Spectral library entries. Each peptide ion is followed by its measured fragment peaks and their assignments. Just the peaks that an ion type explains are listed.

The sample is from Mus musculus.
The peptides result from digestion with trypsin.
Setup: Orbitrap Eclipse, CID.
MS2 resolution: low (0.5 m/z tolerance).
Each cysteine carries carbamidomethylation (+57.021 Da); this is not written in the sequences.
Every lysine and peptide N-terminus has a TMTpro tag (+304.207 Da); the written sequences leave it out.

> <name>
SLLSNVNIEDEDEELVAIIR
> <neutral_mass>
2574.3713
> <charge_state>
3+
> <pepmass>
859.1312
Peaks
288.27   102 y2; 401.42   182 y3; 402.38   69 y3 isotope; 472.40   470 y4; 473.54   54 y4 isotope;
505.34   64 b2; 571.37   143 y5; 572.52   23 y5 isotope; 573.35   135 b8++; 618.27   74 b3;
684.56   80 y6; 687.45   24 b4-H2O; 705.45   25 b4; 819.50   93 b5; 918.52   121 b6;
942.60   64 y8; 943.50   35 y8 isotope; 946.45   211 b14++; 1002.92   201 b15++; 1032.53   72 b7;
1033.53   42 b7 isotope; 1052.78   999 b16++; 1057.56   43 y9; 1087.91   275 b17++; 1144.86   628 b18++;
1186.50   50 y10; 1201.59   262 b19++; 1301.65   112 y11; 1430.58   95 y12; 1518.65   23 b11
Match confidence: confident, 99%

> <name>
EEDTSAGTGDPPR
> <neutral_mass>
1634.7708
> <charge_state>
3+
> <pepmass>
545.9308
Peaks
369.27   809 y3; 370.21   82 y3 isotope; 460.26   477 b6-H2O++; 625.22   999 b10-H2O++ or y6-NH3; 699.32   208 y7;
779.36   107 b4; 866.55   114 b5; 937.52   125 b6
Match confidence: confident, 99%

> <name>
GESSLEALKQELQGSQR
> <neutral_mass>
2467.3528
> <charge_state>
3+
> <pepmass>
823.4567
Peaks
575.39   273 y5; 576.24   99 y5 isotope; 665.26   201 b4; 688.30   416 y6; 762.67   840 b9++;
778.51   235 b5; 781.71   868 y11++; 890.99   431 b11++; 907.47   421 b6; 908.38   154 b6 isotope;
945.57   306 y8; 978.50   296 b7; 989.78   651 y15++; 1011.74   618 b13++; 1147.98   999 b16++
Match confidence: confident, 99%

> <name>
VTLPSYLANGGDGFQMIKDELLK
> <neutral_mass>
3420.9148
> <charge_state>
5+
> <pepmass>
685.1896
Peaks
451.35   999 y1; 564.53   644 y2; 565.58   194 y2 isotope; 575.39   317 b8++; 618.35   239 b3;
677.38   297 y3 or y6++; 758.52   400 y15+++; 782.50   360 y16+++; 965.66   162 b6 or y11++; 978.78   86 b16++;
1035.27   89 b17++; 1060.65   137 b7-H2O
Match confidence: confident, 99%